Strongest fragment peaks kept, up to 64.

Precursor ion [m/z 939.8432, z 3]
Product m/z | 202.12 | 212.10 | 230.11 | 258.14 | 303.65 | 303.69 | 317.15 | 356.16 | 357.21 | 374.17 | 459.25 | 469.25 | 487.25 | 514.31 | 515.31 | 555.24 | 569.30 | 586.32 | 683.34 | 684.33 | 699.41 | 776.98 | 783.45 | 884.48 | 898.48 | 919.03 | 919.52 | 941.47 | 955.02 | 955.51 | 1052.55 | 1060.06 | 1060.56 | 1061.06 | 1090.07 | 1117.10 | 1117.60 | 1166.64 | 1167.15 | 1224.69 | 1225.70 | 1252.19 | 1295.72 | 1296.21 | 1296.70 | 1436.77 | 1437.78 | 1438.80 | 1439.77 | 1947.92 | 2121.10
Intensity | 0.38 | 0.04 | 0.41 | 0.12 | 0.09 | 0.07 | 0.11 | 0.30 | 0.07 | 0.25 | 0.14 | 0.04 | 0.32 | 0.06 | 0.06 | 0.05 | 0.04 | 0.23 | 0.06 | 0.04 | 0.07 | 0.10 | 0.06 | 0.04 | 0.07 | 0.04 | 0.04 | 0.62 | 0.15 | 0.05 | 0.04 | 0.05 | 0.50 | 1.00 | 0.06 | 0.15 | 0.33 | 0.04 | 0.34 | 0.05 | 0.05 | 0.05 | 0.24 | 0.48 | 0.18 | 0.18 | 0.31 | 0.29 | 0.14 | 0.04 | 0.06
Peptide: [+57.0215]-TASGIVIPDAAAEKPDQGEVLAIGPGKR (35%)
Precursor neutral mass: 2816.508 Da
Marked peaks: 202.12 a2, 212.10 b2-H2O, 230.11 b2, 258.14 internal-SGI, 317.15 b3, 356.16 b4-H2O, 357.21 internal-SGIV, 374.17 b4, 459.25 a5, 469.25 b5-H2O, 487.25 b5, 514.31 y5, 555.24 internal-PDAAAE, 586.32 b6, 699.41 b7, 1060.06 y21++, 1060.56 b21++, 1061.06 b21++ isotope, 1224.69 y12, 1225.70 y12 isotope, 1436.77 y14, 1437.78 y14 isotope

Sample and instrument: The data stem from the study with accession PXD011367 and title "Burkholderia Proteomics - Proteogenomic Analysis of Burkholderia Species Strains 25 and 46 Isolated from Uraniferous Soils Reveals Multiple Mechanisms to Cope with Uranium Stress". Species of origin: Burkholderia sp. H5.7(2011). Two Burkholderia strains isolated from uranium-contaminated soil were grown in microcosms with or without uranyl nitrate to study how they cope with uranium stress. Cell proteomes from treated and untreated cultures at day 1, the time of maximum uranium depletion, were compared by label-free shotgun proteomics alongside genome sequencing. Recorded for this sample: strain: SRS-46; genome: SAMN08567954; material: cells; treatment: untreated (no uranium); dose: 0 µM uranium; time: 1 day; medium: 4 M medium with 0.04% yeast extract. The enzyme used for digestion was trypsin. For these measurements the instrument was Q Exactive.